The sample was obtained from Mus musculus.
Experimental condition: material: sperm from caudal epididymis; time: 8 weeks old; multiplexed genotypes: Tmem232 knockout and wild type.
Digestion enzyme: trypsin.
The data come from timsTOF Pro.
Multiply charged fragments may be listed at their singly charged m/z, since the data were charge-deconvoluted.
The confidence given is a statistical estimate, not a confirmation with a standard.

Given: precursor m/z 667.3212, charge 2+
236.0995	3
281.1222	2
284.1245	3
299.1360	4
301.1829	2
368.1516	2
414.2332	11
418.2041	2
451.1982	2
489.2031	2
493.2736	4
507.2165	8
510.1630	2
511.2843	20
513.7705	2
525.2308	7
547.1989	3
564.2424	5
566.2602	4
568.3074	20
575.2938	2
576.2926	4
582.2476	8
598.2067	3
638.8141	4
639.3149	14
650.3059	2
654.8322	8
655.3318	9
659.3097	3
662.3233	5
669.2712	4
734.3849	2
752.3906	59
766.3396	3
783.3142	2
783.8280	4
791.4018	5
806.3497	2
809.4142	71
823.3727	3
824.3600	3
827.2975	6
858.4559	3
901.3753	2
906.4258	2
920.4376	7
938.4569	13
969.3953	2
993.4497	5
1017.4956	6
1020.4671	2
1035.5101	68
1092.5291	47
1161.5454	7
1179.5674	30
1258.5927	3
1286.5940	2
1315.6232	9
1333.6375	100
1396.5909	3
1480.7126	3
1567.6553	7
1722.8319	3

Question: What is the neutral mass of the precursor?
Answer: The value is 1332.628 Da, the product of (m/z − 1.00728) and 2.

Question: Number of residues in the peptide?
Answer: The peptide has 14 residues.

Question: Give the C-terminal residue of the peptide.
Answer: Serine (S)

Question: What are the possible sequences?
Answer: GPSTPKSPGASNFS
Confidence: firm

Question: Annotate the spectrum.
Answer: 1333.6375 = p, 809.4142 = b9, 752.3906 = b8, 1092.5291 = y11, 1179.5674 = y12, 568.3074 = b6, 511.2843 = PSTPK internal, 414.2332 = STPK internal, 655.3318 = b7, 507.2165 = y5-H2O, 582.2476 = y6, 525.2308 = y5, 1161.5454 = y12-H2O, 564.2424 = y6-H2O, 791.4018 = b9-H2O, 638.8141 = y13^2, 1258.5927 = y13-H2O, 766.3396 = y8, 734.3849 = b8-H2O

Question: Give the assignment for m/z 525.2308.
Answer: For m/z 525.2308, the assignment is y5: the last 5 residues (ASNFS), charge 1+.